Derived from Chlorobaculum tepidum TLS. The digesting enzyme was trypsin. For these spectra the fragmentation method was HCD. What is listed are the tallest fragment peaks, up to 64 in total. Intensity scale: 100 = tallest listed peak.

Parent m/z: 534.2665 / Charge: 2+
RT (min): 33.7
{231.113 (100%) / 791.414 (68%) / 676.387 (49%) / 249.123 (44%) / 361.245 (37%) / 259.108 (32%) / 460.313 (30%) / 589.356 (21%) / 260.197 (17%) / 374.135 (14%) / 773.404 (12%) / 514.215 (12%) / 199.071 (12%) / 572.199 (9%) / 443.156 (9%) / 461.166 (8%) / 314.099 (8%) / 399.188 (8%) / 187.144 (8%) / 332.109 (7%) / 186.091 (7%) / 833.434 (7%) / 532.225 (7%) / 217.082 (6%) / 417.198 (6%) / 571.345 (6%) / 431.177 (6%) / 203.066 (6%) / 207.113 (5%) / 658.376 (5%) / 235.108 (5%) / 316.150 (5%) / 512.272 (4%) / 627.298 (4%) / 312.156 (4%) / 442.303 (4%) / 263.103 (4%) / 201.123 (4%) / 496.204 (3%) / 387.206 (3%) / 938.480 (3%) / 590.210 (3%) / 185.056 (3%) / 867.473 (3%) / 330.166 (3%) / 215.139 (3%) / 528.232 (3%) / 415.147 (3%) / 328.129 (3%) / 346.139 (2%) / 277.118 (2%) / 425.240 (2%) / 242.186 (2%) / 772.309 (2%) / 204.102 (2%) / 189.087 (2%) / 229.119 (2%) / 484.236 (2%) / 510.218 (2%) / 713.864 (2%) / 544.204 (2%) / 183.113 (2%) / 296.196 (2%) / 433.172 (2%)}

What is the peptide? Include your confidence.
EFDSEVTIK
Confidence: 99%
Runners-up: none found

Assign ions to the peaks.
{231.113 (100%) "unassigned" / 791.414 (68%) "y7" / 676.387 (49%) "y6" / 249.123 (44%) "a2" / 361.245 (37%) "y3" / 259.108 (32%) "b2-H2O" / 460.313 (30%) "y4" / 589.356 (21%) "y5" / 260.197 (17%) "y2" / 374.135 (14%) "b3-H2O" / 773.404 (12%) "y7-H2O" / 514.215 (12%) "unassigned" / 199.071 (12%) "int SE-H2O" / 572.199 (9%) "unassigned" / 443.156 (9%) "unassigned" / 461.166 (8%) "b4-H2O" / 314.099 (8%) "int DSE-H2O" / 399.188 (8%) "unassigned" / 187.144 (8%) "int TI-CO" / 332.109 (7%) "int DSE" / 186.091 (7%) "unassigned" / 833.434 (7%) "unassigned" / 532.225 (7%) "unassigned" / 217.082 (6%) "int SE" / 417.198 (6%) "int SEVT" / 571.345 (6%) "y5-H2O" / 431.177 (6%) "int DSEV" / 203.066 (6%) "int DS" / 207.113 (5%) "unassigned" / 658.376 (5%) "y6-H2O" / 235.108 (5%) "int FD-CO" / 316.150 (5%) "int SEV" / 512.272 (4%) "unassigned" / 627.298 (4%) "unassigned" / 312.156 (4%) "int EVT-H2O" / 442.303 (4%) "y4-H2O" / 263.103 (4%) "int FD" / 201.123 (4%) "int VT" / 496.204 (3%) "unassigned" / 387.206 (3%) "y7-H2O^2+" / 938.480 (3%) "y8" / 590.210 (3%) "b5-H2O" / 185.056 (3%) "int DS-H2O" / 867.473 (3%) "unassigned" / 330.166 (3%) "int EVT" / 215.139 (3%) "int TI" / 528.232 (3%) "unassigned" / 415.147 (3%) "unassigned" / 328.129 (3%) "unassigned" / 346.139 (2%) "unassigned" / 277.118 (2%) "b2" / 425.240 (2%) "unassigned" / 242.186 (2%) "y2-H2O" / 772.309 (2%) "unassigned" / 204.102 (2%) "unassigned" / 189.087 (2%) "int SE-CO" / 229.119 (2%) "int EV" / 484.236 (2%) "unassigned" / 510.218 (2%) "unassigned" / 713.864 (2%) "unassigned" / 544.204 (2%) "unassigned" / 183.113 (2%) "int VT-H2O" / 296.196 (2%) "unassigned" / 433.172 (2%) "unassigned"}

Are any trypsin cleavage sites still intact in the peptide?
Zero.